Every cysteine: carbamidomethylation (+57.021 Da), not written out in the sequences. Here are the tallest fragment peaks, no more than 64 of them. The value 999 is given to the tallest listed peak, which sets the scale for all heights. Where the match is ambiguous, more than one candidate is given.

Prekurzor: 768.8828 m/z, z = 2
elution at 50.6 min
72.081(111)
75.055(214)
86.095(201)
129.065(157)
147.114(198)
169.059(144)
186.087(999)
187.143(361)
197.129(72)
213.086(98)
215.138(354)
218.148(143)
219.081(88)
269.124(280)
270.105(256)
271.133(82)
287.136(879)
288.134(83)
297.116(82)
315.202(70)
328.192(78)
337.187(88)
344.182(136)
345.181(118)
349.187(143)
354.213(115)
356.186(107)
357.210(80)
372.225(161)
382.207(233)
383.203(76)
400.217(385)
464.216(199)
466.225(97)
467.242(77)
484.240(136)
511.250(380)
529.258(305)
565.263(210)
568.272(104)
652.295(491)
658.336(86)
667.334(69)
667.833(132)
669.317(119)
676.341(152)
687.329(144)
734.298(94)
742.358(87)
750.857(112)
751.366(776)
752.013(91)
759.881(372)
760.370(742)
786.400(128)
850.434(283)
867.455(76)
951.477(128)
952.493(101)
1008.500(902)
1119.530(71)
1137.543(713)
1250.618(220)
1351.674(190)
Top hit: GQTLEGTVVSTDMAK
How sure: 99%
Modifications: none
Formula: C63H109N17O25S
Mass error: +0.6 ppm
Bonds covered: 13 of 14
Organism: Haloferax mediterranei
Explained peaks: y1+ at 147.11, y2+ at 218.15, y3+ at 349.19, y4+ at 464.22, y5+ at 565.26, y6+ at 652.30, y7+ at 751.37, y8+ at 850.43, y9+ at 951.48, y10+ at 1008.50, y11+ at 1137.54, y12+ at 1250.62, y13+ at 1351.67, y13++ at 676.34, b2+ at 186.09, b3+ at 287.14, b4+ at 400.22, b5+ at 529.26, b7+ at 687.33, b8+ at 786.40, y9-H2O++ at 467.24, y11-H2O+ at 1119.53, y13-H2O++ at 667.33, y13-NH3++ at 667.83, b2-NH3+ at 169.06, b3-H2O+ at 269.12, b3-NH3+ at 270.11, b4-H2O+ at 382.21, b5-H2O+ at 511.25, b6-H2O+ at 568.27, b7-H2O+ at 669.32, b9-H2O+ at 867.46, a4+ at 372.23, precursor-H2O++ at 759.88, precursor-NH3++ at 760.37, int(TL-CO) at 187.14, int(TL-H2O) at 197.13, int(TL) at 215.14, int(TLE) at 344.18, int(GTVV) at 357.21, imm(V) at 72.08, imm(L/I) at 86.10

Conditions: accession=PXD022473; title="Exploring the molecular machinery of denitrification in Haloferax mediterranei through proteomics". Sampled organism(s): Haloferax mediterranei ATCC 33500. Experimental condition: strain: R-4 (ATCC 33500); material: membrane fraction (detergent micelles); genotype: wild type; treatment: anaerobic with 50 mM nitrate (denitrifying); time: 6 days anaerobic incubation; medium: 20% salt water with 0.5% yeast extract; extract: Triton X-100 solubilised membrane proteins; method: reversed-phase peptide LC, positive ESI QTOF, Auto MS/MS. The protease here was trypsin. Fragmentation was done with CID.